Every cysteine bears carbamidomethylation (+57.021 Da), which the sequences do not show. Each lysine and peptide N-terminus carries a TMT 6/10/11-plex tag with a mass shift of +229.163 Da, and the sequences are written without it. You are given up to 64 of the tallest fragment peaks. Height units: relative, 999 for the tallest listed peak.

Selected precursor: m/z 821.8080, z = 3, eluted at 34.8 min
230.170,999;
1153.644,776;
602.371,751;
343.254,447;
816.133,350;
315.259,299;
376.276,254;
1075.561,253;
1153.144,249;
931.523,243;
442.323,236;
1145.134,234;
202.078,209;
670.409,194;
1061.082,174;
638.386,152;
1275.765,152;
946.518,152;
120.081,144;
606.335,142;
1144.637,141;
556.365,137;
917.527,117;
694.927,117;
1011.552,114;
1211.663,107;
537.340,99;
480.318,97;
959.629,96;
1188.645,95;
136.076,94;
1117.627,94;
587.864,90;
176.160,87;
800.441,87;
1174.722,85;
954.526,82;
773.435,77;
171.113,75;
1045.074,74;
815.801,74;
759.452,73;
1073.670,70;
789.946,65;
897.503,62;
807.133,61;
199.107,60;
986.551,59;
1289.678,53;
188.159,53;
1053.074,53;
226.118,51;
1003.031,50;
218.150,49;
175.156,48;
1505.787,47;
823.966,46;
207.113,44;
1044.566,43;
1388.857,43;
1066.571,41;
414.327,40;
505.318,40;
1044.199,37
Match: IVNNFEEITTNKPEK
Est. probability: 0.99
Could also be: none in contention
Chemical formula: C102[13C]12H186N23[15N]3O33
Monoisotopic mass: 2462.3989 Da
Mass error: +1.3 ppm
Explained intensity: 67%
Order not fixed by the main ion series: none
Ion assignments: imm(F) = 120.081 | intact tag = 230.170 | a1+ = 315.259 | b1+ = 343.254 | y1+ = 376.276 | a2+ = 414.327 | b2+ = 442.323 | y4++ = 480.318 | y2+ = 505.318 | y5++ = 537.340 | b3+ = 556.365 | y6++ = 587.864 | y3+ = 602.371 | y7++ = 638.386 | b4+ = 670.409 | y8++ = 694.927 | y9++ = 759.452 | precursor-H2O+++ = 815.801 | precursor-NH3+++ = 816.133 | y10++ = 823.966 | y11++ = 897.503 | b12++ = 931.523 | b6+ = 946.518 | y12++ = 954.526 | y4+ = 959.629 | y13-NH3++ = 1003.031 | y13++ = 1011.552 | b14++ = 1044.566 | b14++ isotope = 1045.074 | y14++ = 1061.082 | y5+ = 1073.670 | b7+ = 1075.561 | y6+ = 1174.722 | b8+ = 1188.645 | y7+ = 1275.765 | y8+ = 1388.857

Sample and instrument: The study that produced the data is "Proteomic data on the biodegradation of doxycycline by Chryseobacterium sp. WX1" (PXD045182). organism=Chryseobacterium sp. P567. Experimental condition: strain: WX1; material: cells; time: 24 h; medium: doxycycline degradation medium. Protease used: trypsin. MS2 spectra: HCD, acquired on Orbitrap Exploris 480.